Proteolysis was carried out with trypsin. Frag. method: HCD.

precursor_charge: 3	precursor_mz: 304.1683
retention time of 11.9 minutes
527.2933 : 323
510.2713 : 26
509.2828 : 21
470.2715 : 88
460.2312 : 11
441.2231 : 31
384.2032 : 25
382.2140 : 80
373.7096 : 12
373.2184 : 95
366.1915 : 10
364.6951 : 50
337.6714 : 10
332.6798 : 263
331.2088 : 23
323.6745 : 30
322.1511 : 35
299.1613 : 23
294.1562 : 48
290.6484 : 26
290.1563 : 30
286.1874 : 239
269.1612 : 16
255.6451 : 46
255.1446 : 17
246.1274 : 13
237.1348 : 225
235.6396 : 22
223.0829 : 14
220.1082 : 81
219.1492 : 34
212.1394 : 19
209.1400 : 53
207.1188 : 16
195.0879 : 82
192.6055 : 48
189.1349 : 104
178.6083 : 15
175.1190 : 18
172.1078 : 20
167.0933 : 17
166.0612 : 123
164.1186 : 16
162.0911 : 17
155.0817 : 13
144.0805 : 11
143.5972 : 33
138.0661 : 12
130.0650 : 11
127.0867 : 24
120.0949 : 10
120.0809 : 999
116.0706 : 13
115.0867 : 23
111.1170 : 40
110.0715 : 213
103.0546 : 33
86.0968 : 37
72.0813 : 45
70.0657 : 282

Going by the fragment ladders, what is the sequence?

Precursor: m/z 304.1683; charge: 3+; neutral mass: 909.483 Da.

Reading the y ions from the C-terminus, with water plus a proton (19.018) as the start:
y? 189.1349: +170.1171 = a gap that fits A + V, or G + L/I (order open)
y? 286.1874: +97.0525 = P
y? 373.2184: +87.0310 = S
y? 470.2715: +97.0531 = P
y? 527.2933: +57.0218 = G
Mass difference, last y ion to MH+: 383.20 = an unassigned stretch

For the b series, read from the N-terminus and start from a proton (1.007):
b? 384.2032: +383.1959 = an unassigned stretch
b? 441.2231: +57.0199 = G

That gives [383.1959 Da]GPSP[170.1171 Da]; these steps do not settle the rest.

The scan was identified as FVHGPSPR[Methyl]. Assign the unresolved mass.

FVH weighs 383.196, for the gap of 383.1959.
R[Methyl] weighs 170.117, for the gap of 170.1171.
Calculated mass 909.482 Da; observed 909.483 Da.

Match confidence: 99%
Ions assigned: 189.13 = y1 | 286.19 = y2 | 143.60 = y2^2 | 373.22 = y3 | 470.27 = y4 | 235.64 = y4^2 | 527.29 = y5 | 332.68 = y6^2 | 382.21 = y7^2 | 384.20 = b3 | 192.61 = b3^2 | 441.22 = b4 | 172.11 = y1-17 | 269.16 = y2-17 | 509.28 = y5-18 | 510.27 = y5-17 | 255.14 = y5-18^2 | 323.67 = y6-18^2 | 366.19 = b3-18 | 219.15 = a2 | 127.09 = int. GP-28 | 155.08 = int. GP | 167.09 = int. HG-28 | 195.09 = int. HG | 209.14 = int. VH-28 | 237.13 = int. VH | 294.16 = int. VHG | 70.07 = immonium P | 72.08 = immonium V | 110.07 = immonium H | 120.08 = immonium F